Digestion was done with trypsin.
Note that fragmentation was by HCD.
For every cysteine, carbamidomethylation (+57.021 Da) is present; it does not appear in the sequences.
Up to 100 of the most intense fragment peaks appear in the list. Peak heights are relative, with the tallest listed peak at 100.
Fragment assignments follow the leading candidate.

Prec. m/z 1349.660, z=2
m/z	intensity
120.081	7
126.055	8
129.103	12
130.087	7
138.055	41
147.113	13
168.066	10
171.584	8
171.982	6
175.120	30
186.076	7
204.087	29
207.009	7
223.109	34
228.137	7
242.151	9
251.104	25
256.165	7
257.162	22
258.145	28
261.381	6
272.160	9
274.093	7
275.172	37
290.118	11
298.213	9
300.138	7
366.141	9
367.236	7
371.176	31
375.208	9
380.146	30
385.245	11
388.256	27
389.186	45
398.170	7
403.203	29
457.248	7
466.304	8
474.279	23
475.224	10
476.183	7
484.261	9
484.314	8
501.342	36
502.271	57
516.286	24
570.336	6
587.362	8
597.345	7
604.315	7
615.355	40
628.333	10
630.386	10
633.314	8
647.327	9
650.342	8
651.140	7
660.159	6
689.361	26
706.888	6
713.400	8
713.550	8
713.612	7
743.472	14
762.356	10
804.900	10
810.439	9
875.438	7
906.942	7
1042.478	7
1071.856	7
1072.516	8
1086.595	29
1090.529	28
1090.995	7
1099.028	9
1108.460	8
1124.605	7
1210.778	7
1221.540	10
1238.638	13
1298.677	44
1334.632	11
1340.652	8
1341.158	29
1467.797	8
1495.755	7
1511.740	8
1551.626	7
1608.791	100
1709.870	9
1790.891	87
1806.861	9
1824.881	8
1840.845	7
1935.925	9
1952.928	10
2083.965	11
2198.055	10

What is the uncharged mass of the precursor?
2697.305 Da, calculated as (m/z − 1.00728) × 2.

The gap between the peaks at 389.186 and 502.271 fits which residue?
The two peaks differ by 113.085; this matches leucine or isoleucine (L/I), residue mass 113.084.

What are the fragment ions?
147.113 y1 | 275.172 y2 | 388.256 y3 | 501.342 y4 | 630.386 y5 | 743.472 y6 | 1124.605 y9 | 1238.638 y10 | 1511.740 y13 | 1608.791 y14 | 804.900 y14²⁺ | 1952.928 y17 | 2083.965 y18 | 1042.478 y18²⁺ | 1099.028 y19²⁺ | 389.186 b4 | 502.271 b5 | 615.355 b6 | 875.438 b8 | 1090.529 b10 | 129.103 y1-H2O | 130.087 y1-NH3 | 257.162 y2-H2O | 258.145 y2-NH3 | 484.314 y4-NH3 | 1806.861 y16-NH3 | 300.138 b3-H2O | 371.176 b4-H2O | 484.261 b5-H2O | 597.345 b6-H2O | 1072.516 b10-H2O | 474.279 a5 | 587.362 a6 | 1340.652 p-H2O²⁺ | 1341.158 p-NH3²⁺ | 242.151 int. LQ | 272.160 int. SAI | 290.118 int. MSA | 298.213 int. AIL | 385.245 int. SAIL | 403.203 int. MSAI | 476.183 int. MENT

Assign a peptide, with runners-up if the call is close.
VMSAILMENTPGSENHEDIELLQK
Match confidence: 99%
Lower-ranked matches: n/a

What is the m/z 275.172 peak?
At m/z 275.172 the ion is y2, which denotes the last 2 residues (QK), charge 1+.

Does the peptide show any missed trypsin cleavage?
The peptide contains none.

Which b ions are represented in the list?
b4, b5, b6, b8 and b10.